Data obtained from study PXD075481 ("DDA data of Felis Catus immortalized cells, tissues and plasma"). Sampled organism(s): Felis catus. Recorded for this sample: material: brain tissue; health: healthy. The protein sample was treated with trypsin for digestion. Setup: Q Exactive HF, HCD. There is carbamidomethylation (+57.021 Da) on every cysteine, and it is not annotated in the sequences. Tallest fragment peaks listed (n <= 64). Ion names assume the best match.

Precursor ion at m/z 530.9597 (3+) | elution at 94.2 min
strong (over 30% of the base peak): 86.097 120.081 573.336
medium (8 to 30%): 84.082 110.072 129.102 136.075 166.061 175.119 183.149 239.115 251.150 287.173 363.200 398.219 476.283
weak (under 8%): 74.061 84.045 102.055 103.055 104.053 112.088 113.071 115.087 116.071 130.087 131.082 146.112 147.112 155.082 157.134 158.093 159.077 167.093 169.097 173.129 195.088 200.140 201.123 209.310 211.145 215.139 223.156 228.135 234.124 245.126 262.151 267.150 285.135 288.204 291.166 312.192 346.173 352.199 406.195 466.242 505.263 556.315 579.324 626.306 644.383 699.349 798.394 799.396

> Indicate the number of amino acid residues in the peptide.
Residue count: 14.

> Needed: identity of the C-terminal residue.
Residue: arginine (R).

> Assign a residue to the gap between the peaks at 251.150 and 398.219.
The match is phenylalanine (F): gap 147.069, residue mass 147.068.

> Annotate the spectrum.
74.061	imm. T
86.097	imm. L/I
110.072	imm. H
112.088	imm. R-NH3
120.081	imm. F
155.082	internal-PG
158.093	y(1)-NH3
169.097	internal-AP
175.119	y(1)
183.149	internal-PL-CO
211.145	internal-PL
215.139	internal-LT
223.156	a(2)
245.126	y(2)-NH3
251.150	b(2)
262.151	y(2)
285.135	internal-HF
287.173	y(5)++
312.192	internal-PLT
346.173	y(3)-NH3
363.200	y(3)
398.219	b(3)
476.283	y(4)
556.315	y(5)-NH3
573.336	y(5)

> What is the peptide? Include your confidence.
1. LHFFTPGFAPLTSR	very strong

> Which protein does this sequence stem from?
Tubulin beta chain (TUBB1, B5LX42), residues 263 to 276.

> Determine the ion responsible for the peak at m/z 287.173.
m/z 287.173 = y(5)++; the last 5 residues (PLTSR), charge 2+.

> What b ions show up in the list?
b2 and b3.

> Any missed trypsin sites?
None were missed.